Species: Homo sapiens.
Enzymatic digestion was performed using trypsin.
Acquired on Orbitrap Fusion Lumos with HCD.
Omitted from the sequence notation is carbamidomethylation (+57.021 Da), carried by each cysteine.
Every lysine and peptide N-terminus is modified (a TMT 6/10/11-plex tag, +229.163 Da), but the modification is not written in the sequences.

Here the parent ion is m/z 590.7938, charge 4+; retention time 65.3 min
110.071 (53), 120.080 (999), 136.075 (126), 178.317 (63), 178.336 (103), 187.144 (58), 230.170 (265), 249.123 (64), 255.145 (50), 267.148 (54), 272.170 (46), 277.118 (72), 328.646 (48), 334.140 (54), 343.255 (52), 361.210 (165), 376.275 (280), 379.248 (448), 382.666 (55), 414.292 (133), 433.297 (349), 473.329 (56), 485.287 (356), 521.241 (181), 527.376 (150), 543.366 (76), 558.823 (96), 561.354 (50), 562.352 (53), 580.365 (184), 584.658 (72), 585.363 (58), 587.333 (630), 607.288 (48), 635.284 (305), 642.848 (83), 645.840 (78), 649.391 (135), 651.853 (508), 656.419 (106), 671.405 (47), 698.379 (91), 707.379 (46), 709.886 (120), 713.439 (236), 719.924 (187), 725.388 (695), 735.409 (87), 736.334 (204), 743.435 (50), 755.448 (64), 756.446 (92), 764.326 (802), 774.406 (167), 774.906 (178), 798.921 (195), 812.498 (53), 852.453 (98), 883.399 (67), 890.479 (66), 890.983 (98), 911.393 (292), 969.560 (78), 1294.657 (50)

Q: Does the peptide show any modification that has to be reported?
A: No, there is none to report.

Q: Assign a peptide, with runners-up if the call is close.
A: MCNEFFEGFPDKQPR
Estimated confidence: secure, 99%
Other contenders: none

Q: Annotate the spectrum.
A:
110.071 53 ?
120.080 999 immonium F
136.075 126 ?
178.317 63 ?
178.336 103 ?
187.144 58 ?
230.170 265 whole tag
249.123 64 int(EF-28)
255.145 50 y2-17
267.148 54 ?
272.170 46 y2
277.118 72 int(EF)
328.646 48 ?
334.140 54 int(FEG)
343.255 52 ?
361.210 165 b1
376.275 280 ?
379.248 448 y4^2+
382.666 55 ?
414.292 133 ?
433.297 349 ?
473.329 56 ?
485.287 356 y6^2+
521.241 181 b2
527.376 150 ?
543.366 76 ?
558.823 96 y7^2+
561.354 50 ?
562.352 53 ?
580.365 184 ?
584.658 72 ?
585.363 58 ?
587.333 630 y8^2+
607.288 48 a3
635.284 305 b3
642.848 83 y9-18^2+
645.840 78 ?
649.391 135 ?
651.853 508 y9^2+
656.419 106 ?
671.405 47 ?
698.379 91 ?
707.379 46 ?
709.886 120 ?
713.439 236 ?
719.924 187 ?
725.388 695 y10^2+
735.409 87 ?
736.334 204 a4
743.435 50 ?
755.448 64 ?
756.446 92 ?
764.326 802 b4
774.406 167 ?
774.906 178 ?
798.921 195 y11^2+
812.498 53 ?
852.453 98 ?
883.399 67 a5
890.479 66 ?
890.983 98 ?
911.393 292 b5
969.560 78 y6
1294.657 50 ?

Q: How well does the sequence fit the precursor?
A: The calculated value is m/z 590.7947, and the resulting error is -1.4 ppm.

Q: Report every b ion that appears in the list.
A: b1, b2, b3, b4 and b5.